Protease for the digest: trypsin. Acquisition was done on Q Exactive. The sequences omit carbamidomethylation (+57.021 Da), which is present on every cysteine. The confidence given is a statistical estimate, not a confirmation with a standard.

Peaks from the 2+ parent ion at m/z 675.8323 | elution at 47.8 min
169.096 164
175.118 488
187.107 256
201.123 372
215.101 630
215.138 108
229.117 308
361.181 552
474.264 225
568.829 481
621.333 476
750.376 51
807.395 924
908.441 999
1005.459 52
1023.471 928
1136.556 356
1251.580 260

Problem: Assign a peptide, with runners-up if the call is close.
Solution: VDLDTGEFIGER (prob. 99%)

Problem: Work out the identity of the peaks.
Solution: y1 175.118, y3 361.181, y4 474.264, y5 621.333, y6 750.376, y7 807.395, y8 908.441, y9 1023.471, y10 1136.556, y11 1251.580, b2 215.101, y9-H2O 1005.459, a2 187.107, int(DL-CO) 201.123, int(DL) 229.117

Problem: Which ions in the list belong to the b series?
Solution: b2.